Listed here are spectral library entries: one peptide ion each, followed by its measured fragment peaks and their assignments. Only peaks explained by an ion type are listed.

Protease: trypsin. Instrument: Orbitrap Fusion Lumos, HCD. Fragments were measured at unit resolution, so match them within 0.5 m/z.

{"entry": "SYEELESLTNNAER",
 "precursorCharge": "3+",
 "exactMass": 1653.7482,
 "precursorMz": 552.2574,
 "mass_to_charge": [175.16,223.16,251.20,375.22,380.19,489.31,491.16,509.29,517.26,573.80,586.34,603.33,604.27,704.38,705.43,838.48,904.45],
 "ab": [306,862,249,190,264,433,273,283,215,227,206,765,345,999,399,394,278],
 "assignment": ["y1","a2","b2","y3","b3","y4","b4-18","b4","y9^2+","y10^2+","y5-17","y5","y5 M+1","y6","y6 M+1","b7","y8"]}
Conf.: 99%

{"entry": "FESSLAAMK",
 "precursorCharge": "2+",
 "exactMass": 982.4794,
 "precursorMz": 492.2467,
 "mass_to_charge": [249.14,277.19,278.21,349.25,350.26,402.26,420.31,421.26,533.38,534.39,620.45,621.43,689.42,707.43,708.40,818.44,836.45,837.44],
 "ab": [643,236,150,124,21,28,137,27,77,21,123,40,36,999,406,109,285,141],
 "assignment": ["a2","b2","y2","y3","y3 M+1","y4-18","y4","y4 M+1","y5","y5 M+1","y6","y6 M+1","y7-18","y7","y7 M+1","y8-18","y8","b8"]}
Conf.: 99%

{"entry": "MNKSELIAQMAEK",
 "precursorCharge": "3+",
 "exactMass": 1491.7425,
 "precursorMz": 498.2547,
 "mass_to_charge": [258.17,276.15,329.32,347.27,352.25,357.22,374.18,460.21,478.27,479.25,572.37,588.37,589.31,590.32,591.37,606.30,607.25,624.49,677.41,678.40,681.50,685.39,686.38,703.40,704.37,790.48,791.49,816.49,903.53,1119.57,1120.60],
 "ab": [49,85,46,176,97,71,44,43,273,77,118,89,173,206,47,225,97,67,999,347,102,116,116,536,175,210,113,64,42,57,41],
 "assignment": ["y2-18","y2","y3-18","y3","b6^2+","b3-17","b3","y4-18","y4","y4 M+1","b5-18","y5-18","y5-17","b5","b5 M+1","y5","y5 M+1","y11^2+","y6","y6 M+1","y12^2+","b6-18","b6-17","b6","b6 M+1","y7","y7 M+1","b7","y8","y10","y10 M+1"]}
Conf.: 99%

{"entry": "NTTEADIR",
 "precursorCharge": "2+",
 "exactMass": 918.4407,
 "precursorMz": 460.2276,
 "mass_to_charge": [175.12,188.11,198.11,216.15,288.23,300.17,317.19,385.33,403.27,429.17,451.42,474.31,475.32,585.26,603.35,604.31,686.36,704.41,705.42,805.37],
 "ab": [165,246,48,153,999,47,40,107,153,56,126,310,65,62,492,159,43,901,330,52],
 "assignment": ["y1","a2","b2-18","b2","y2","b3-17","b3","y3-18","y3","b4-17","precursor-18^2+","y4","y4 M+1","y5-18","y5","y5 M+1","y6-18","y6","y6 M+1","y7"]}
Conf.: 99%

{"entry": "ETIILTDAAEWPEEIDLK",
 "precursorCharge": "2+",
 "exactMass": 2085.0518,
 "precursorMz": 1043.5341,
 "mass_to_charge": [213.10,231.09,260.21,326.21,344.20,375.30,429.27,439.29,457.33,458.25,488.35,542.31,552.36,570.44,617.39,653.38,825.52,839.56,843.53,844.48,1012.52,1029.61,1030.59,1140.61,1158.66,1159.64,1229.70,1230.66,1300.75,1301.70,1415.75,1416.71,1516.81,1517.79,1629.83,1630.84,1743.00,1743.97],
 "ab": [141,96,79,459,430,147,110,184,261,67,156,93,82,73,107,67,68,65,999,300,52,546,229,86,269,122,345,166,240,108,251,160,527,312,346,210,72,62],
 "assignment": ["b2-18","b2","y2","b3-18","b3","y3","a4","b4-18","b4","b4 M+1","y4","a5","b5-18","b5","y5","b6-18","y7-18","b8-18","y7","y7 M+1","y8-17","y8","y8 M+1","y9-18","y9","y9 M+1","y10","y10 M+1","y11","y11 M+1","y12","y12 M+1","y13","y13 M+1","y14","y14 M+1","y15","y15 M+1"]}
Conf.: 99%

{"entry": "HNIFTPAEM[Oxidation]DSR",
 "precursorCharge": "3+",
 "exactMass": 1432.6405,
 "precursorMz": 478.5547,
 "mass_to_charge": [175.09,252.13,262.19,365.27,366.25,377.21,391.29,411.41,512.31,524.25,595.36,613.32,614.26,653.28,654.13,724.40,725.29,821.39,822.40],
 "ab": [186,461,792,999,214,306,257,664,624,357,782,638,232,689,177,550,220,489,187],
 "assignment": ["y1","b2","y2","b3","b3 M+1","y3","b7^2+","y7^2+","b4","y4","b5-18","b5","b5 M+1","y5","y5 M+1","y6","y6 M+1","y7","y7 M+1"]}
Conf.: 99%